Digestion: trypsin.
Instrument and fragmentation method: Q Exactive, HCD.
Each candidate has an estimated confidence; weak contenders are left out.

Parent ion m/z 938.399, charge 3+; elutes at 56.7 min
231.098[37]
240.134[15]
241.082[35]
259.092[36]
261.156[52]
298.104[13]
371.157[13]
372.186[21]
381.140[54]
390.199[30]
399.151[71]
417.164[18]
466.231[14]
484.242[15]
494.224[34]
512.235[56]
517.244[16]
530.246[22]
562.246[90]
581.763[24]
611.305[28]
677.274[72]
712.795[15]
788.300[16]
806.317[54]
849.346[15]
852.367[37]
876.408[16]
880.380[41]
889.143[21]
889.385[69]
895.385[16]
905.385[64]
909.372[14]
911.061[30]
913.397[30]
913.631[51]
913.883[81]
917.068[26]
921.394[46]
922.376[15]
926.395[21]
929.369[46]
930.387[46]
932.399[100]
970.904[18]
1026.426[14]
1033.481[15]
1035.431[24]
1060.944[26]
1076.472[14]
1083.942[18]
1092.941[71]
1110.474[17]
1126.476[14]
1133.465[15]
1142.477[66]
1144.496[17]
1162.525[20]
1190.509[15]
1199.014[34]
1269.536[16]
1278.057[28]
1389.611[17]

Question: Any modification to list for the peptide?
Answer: Reportable modification: yes; oxidation on M14 and deamidation on N20.

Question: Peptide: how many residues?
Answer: The peptide is 25 residues long.

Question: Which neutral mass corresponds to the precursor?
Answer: The expression (m/z − 1.00728) × 3 evaluates to 2812.175 Da.

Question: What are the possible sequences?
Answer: EEGTLVDEDKGTDM[Oxidation]DEKVEN[Deamidated]GDENK
P(correct): 99%

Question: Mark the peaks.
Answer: 231.098 = a2, 241.082 = b2-H2O, 259.092 = b2, 261.156 = y2, 298.104 = b3-H2O, 372.186 = y3-H2O, 390.199 = y3, 399.151 = b4-H2O, 417.164 = b4, 512.235 = b5-H2O, 517.244 = y9^2, 530.246 = b5, 562.246 = y5, 581.763 = y10^2, 611.305 = b6-H2O, 677.274 = y6, 712.795 = y12^2, 788.300 = y7-H2O, 806.317 = y7, 849.346 = y15^2, 852.367 = y23^3, 895.385 = y24^3, 905.385 = y8, 913.397 = y16^2, 917.068 = precursor-CH4SO^3, 932.399 = precursor-H2O^3, 970.904 = y17^2, 1026.426 = y18-H2O^2, 1033.481 = y9, 1035.431 = y18^2, 1060.944 = y19-CH4SO^2, 1083.942 = y19-H2O^2, 1092.941 = y19^2, 1110.474 = y20-CH4SO^2, 1126.476 = b20^2, 1133.465 = y20-H2O^2, 1142.477 = y20^2, 1162.525 = y10, 1190.509 = y21-NH3^2, 1199.014 = y21^2, 1269.536 = y23-NH3^2, 1278.057 = y23^2, 1389.611 = b13